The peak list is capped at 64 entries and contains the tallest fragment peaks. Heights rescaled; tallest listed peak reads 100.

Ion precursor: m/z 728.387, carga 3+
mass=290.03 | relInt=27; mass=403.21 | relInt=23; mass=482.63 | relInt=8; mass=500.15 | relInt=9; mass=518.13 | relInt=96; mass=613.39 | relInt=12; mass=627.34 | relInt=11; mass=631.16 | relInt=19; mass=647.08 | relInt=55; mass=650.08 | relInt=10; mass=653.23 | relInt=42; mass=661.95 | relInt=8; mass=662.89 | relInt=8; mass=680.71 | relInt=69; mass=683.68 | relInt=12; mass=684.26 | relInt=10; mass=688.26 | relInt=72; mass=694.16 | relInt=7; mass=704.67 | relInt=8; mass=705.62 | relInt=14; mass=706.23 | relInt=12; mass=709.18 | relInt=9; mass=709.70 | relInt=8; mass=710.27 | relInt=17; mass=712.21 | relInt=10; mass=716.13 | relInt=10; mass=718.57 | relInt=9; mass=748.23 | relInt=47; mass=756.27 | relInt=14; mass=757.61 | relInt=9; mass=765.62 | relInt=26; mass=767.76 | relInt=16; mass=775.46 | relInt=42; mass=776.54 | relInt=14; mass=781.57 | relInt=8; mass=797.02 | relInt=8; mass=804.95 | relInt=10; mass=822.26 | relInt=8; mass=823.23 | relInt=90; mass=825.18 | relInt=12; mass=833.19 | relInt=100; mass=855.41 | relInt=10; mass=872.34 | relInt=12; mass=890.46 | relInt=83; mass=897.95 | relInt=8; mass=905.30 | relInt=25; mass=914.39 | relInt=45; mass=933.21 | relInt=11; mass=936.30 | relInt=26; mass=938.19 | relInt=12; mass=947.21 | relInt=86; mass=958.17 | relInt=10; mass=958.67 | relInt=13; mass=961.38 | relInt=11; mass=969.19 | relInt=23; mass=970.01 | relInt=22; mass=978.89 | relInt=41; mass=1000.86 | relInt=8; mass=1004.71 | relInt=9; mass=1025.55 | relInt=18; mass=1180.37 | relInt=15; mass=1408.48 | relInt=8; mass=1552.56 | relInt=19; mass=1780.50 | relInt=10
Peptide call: ILEPSIAVLDEIDSGLDIDR (almost certain, 99%)
Calculated monoisotopic mass: 2182.1369 Da | Intensity explained: 74% | Cleavages seen: 15 of 19 | Source protein: ABC transporter, ATP-binding protein (yurY, Q9HRV7) | Residues: 216-235 | Organism: Halobacterium salinarum | Peptide ends: one end was not made by the enzyme
Peak annotations:
mass=290.03 | relInt=27 | label=y2; mass=403.21 | relInt=23 | label=y3; mass=482.63 | relInt=8 | label=none; mass=500.15 | relInt=9 | label=y4-H2O; mass=518.13 | relInt=96 | label=y4; mass=613.39 | relInt=12 | label=none; mass=627.34 | relInt=11 | label=none; mass=631.16 | relInt=19 | label=y5; mass=647.08 | relInt=55 | label=b12++; mass=650.08 | relInt=10 | label=none; mass=653.23 | relInt=42 | label=b6; mass=661.95 | relInt=8 | label=none; mass=662.89 | relInt=8 | label=none; mass=680.71 | relInt=69 | label=y12++; mass=683.68 | relInt=12 | label=none; mass=684.26 | relInt=10 | label=none; mass=688.26 | relInt=72 | label=y6; mass=694.16 | relInt=7 | label=none; mass=704.67 | relInt=8 | label=b13++; mass=705.62 | relInt=14 | label=none; mass=706.23 | relInt=12 | label=b7-H2O; mass=709.18 | relInt=9 | label=none; mass=709.70 | relInt=8 | label=none; mass=710.27 | relInt=17 | label=none; mass=712.21 | relInt=10 | label=none; mass=716.13 | relInt=10 | label=none; mass=718.57 | relInt=9 | label=none; mass=748.23 | relInt=47 | label=b14++; mass=756.27 | relInt=14 | label=none; mass=757.61 | relInt=9 | label=none; mass=765.62 | relInt=26 | label=y14++; mass=767.76 | relInt=16 | label=b15-H2O++; mass=775.46 | relInt=42 | label=y7; mass=776.54 | relInt=14 | label=y7 13C; mass=781.57 | relInt=8 | label=none; mass=797.02 | relInt=8 | label=none; mass=804.95 | relInt=10 | label=none; mass=822.26 | relInt=8 | label=y15++; mass=823.23 | relInt=90 | label=b8; mass=825.18 | relInt=12 | label=none; mass=833.19 | relInt=100 | label=b16++; mass=855.41 | relInt=10 | label=none; mass=872.34 | relInt=12 | label=y8-H2O; mass=890.46 | relInt=83 | label=y8; mass=897.95 | relInt=8 | label=none; mass=905.30 | relInt=25 | label=none; mass=914.39 | relInt=45 | label=y17++; mass=933.21 | relInt=11 | label=none; mass=936.30 | relInt=26 | label=b9; mass=938.19 | relInt=12 | label=none; mass=947.21 | relInt=86 | label=b18++; mass=958.17 | relInt=10 | label=none; mass=958.67 | relInt=13 | label=none; mass=961.38 | relInt=11 | label=none; mass=969.19 | relInt=23 | label=none; mass=970.01 | relInt=22 | label=none; mass=978.89 | relInt=41 | label=y18++; mass=1000.86 | relInt=8 | label=none; mass=1004.71 | relInt=9 | label=b19++; mass=1025.55 | relInt=18 | label=none; mass=1180.37 | relInt=15 | label=b11; mass=1408.48 | relInt=8 | label=b13; mass=1552.56 | relInt=19 | label=b15; mass=1780.50 | relInt=10 | label=none

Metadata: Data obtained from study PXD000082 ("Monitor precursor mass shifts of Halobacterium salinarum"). Species listed for the study: Halobacterium salinarum and Homo sapiens. The study monitors systematic precursor mass shifts in high-resolution LC-MS/MS proteomics data, using tryptic digests of Halobacterium salinarum NRC-1 lysates, including a gas vesicle-depleted lysate, and human lung adenocarcinoma cell line lysates. This run is a gas vesicle-depleted lysate of H. salinarum NRC-1. Recorded for this sample: strain: NRC-1; material: gas vesicle-depleted cell lysate; medium: complex Halobacterium medium with trace metals (CM+). The digest was prepared with trypsin. Tandem mass spectra were obtained on LTQ Orbitrap by means of CID fragmentation. Fragment masses are of low resolution, good to about 0.5 m/z.